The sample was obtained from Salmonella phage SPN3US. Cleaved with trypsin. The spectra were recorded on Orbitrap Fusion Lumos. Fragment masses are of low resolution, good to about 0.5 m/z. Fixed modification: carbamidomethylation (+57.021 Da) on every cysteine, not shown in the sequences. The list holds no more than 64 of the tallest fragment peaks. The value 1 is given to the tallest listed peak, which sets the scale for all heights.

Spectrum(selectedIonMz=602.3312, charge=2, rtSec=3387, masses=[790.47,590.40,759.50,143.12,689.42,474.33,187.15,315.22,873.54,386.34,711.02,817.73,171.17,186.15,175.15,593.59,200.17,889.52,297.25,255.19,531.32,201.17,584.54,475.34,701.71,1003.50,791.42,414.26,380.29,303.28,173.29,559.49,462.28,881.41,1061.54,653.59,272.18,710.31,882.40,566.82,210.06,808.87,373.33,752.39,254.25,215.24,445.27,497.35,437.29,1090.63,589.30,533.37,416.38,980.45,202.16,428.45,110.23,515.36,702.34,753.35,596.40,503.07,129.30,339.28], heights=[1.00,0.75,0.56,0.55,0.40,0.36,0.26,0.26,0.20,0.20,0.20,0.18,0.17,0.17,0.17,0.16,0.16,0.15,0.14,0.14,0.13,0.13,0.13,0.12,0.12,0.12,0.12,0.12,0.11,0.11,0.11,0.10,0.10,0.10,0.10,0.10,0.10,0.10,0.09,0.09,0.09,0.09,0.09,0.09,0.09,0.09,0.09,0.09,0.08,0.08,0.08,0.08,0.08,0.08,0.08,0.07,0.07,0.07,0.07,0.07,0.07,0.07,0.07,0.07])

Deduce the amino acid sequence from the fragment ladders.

Precursor m/z 602.3312 at 2+ works out to 1202.648 Da neutral mass.

y series, C-terminal residue first, counted from water plus a proton (19.018):
y1 175.15: +156.13 = R
y? 462.28: +287.13 = tentatively M + R, or T + W, order unknown
y? 533.37: +71.09 = A
y? 590.40: +57.03 = G
y? 689.42: +99.02 = V
y? 790.47: +101.05 = T
y? 889.52: +99.05 = V
y? 1003.50: +113.98 = N
y? 1090.63: +87.13 = S
Remaining mass between the last y ion and MH+: 113.03 = L/I

The b ions, taken from the N-terminus, build up from a proton (1.007):
b2 201.17: +200.16 = tentatively A + E, or L/I + S, or T + V, order unknown
b3 315.22: +114.05 = N
b4 414.26: +99.04 = V

Together the steps give LSNVTVGA<287.13>R, with each open stretch written as its mass. L stands for leucine or isoleucine, which have the same mass.

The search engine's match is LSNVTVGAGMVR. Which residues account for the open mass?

The gap of 287.13 is GMV, calculated 287.130.
Total: 1202.644 Da calculated, 1202.648 Da from the precursor.

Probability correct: 0.99
Labelled peaks: y8 = 790.47; y6 = 590.40; y7 = 689.42; b3 = 315.22; a4 = 386.34; y1 = 175.15; precursor-18^2+ = 593.59; y9 = 889.52; b3-18 = 297.25; b2 = 201.17; y10 = 1003.50; y8 13C = 791.42; b4 = 414.26; a2 = 173.29; y4 = 462.28; y4-17 or y9^2+ = 445.27; b5-18 = 497.35; y11 = 1090.63; y5 = 533.37; b6-18 = 596.40